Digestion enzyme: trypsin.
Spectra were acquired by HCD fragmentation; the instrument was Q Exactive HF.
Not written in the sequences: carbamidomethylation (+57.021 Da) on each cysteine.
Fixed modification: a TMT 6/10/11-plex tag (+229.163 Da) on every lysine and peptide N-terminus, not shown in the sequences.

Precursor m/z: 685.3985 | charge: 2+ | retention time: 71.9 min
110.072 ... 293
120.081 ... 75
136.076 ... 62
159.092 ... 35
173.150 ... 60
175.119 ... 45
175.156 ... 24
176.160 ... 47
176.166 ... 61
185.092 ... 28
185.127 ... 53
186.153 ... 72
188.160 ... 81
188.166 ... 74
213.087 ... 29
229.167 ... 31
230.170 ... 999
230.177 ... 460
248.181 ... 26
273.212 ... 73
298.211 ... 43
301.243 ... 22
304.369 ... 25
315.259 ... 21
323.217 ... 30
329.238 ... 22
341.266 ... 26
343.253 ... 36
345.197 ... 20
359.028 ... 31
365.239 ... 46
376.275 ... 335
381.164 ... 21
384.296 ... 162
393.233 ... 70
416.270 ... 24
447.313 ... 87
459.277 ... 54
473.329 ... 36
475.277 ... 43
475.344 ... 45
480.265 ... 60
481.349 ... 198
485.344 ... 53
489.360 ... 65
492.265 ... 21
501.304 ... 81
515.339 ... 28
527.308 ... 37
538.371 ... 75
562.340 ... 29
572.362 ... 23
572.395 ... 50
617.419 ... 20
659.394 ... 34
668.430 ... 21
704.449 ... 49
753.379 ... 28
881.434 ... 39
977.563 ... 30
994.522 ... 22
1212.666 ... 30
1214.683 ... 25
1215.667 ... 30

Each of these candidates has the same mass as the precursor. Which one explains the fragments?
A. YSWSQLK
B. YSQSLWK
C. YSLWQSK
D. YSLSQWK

A, sequence YSWSQLK. Matched b and y ions stand at 10 for A, 5 for B, 5 for C and 5 for D.

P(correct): 99%
Peak annotations:
* 230.170 = whole tag
* 376.275 = y1
* 393.233 = b1
* 489.360 = y2
* 136.076 = imm(Y)
* 480.265 = b2
* 704.449 = y4
* 365.239 = a1
* 881.434 = b5
* 159.092 = imm(W)
* 977.563 = y6
* 753.379 = b4
* 994.522 = b6
* 617.419 = y3